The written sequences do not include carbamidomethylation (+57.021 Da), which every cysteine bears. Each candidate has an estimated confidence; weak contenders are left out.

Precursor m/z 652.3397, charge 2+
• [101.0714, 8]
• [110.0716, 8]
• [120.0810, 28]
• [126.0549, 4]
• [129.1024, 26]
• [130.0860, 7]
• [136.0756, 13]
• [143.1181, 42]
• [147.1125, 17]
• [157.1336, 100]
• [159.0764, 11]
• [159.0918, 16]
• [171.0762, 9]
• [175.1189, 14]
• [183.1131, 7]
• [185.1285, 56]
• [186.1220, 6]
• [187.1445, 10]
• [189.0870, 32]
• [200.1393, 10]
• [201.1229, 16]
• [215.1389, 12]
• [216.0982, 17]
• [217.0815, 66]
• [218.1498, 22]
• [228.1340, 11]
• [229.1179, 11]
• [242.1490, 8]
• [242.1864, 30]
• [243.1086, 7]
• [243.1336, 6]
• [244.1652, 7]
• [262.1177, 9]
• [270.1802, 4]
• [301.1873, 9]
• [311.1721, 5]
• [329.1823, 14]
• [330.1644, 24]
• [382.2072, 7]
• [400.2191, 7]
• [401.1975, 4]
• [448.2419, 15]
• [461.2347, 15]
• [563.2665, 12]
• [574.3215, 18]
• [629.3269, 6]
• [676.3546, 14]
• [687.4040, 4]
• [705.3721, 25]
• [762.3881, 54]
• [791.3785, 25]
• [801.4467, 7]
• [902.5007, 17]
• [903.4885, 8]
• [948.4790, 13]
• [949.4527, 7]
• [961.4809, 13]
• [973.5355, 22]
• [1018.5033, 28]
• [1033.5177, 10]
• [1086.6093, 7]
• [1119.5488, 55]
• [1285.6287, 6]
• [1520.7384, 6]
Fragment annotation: y1 +K = 147.11, y2 +A = 218.15, y4 +TE = 448.24, y5 +D = 563.27, y6 +L = 676.35, y7 +D = 791.38, y9 +GL = 961.48, y10 +G = 1018.50, y11 +T = 1119.55, b2 +AI = 185.13, b5 +TGG = 400.22, y1-H2O = 129.10, y1-NH3 = 130.09, y2-H2O = 200.14, y2-NH3 = 201.12, y3-H2O = 329.18, y3-NH3 = 330.16, b5-H2O = 382.21, a2 = 157.13, TGG internal = 216.10, GGL internal = 228.13
Proposed sequence: AITGGLDLDTEAK
Match confidence: 0.99
Runners-up: n/a
Modifications: none | Formula: C55H94N14O22 | Backbone bonds with an ion: 10 of 12 | Measured neutral mass: 1302.665 Da | Termini: one end was not made by the enzyme

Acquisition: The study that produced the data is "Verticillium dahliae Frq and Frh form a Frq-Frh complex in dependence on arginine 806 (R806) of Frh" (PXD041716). Sample species: Verticillium dahliae JR2. Recorded for this sample: strain: JR2; material: mycelium; medium: simulated xylem medium; time: 2 days; extract: GFP pull-down eluate. The peptides come from proteins digested with trypsin. MS instrument: Q Exactive HF. These are deconvoluted peaks, so an ion of higher charge, the precursor included, can appear at its 1+ m/z.